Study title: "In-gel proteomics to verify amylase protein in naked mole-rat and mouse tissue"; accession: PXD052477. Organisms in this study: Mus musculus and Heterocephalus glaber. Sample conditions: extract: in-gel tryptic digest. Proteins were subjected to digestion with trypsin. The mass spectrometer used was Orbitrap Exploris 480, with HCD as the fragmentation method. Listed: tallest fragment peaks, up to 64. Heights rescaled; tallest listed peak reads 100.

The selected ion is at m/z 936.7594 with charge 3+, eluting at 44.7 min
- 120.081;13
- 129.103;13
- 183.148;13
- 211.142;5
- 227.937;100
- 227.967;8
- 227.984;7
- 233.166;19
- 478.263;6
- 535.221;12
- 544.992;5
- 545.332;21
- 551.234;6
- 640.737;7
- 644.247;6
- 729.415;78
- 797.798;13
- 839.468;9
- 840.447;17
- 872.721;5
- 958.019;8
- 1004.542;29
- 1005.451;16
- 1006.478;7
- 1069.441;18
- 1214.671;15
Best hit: FIM(ox)DGWHDM(ox)DAENPLFQPSPTLSK [low, 60%]
Peak labels:
* 120.081 = imm(F)
* 129.103 = y1-H2O
* 183.148 = int. PL-CO
* 211.142 = int. PL
* 233.166 = a2
* 545.332 = y5
* 640.737 = b10++
* 729.415 = y7
* 797.798 = b13++
* 839.468 = y8-H2O
* 840.447 = y8-NH3
* 1004.542 = y9
* 1214.671 = y11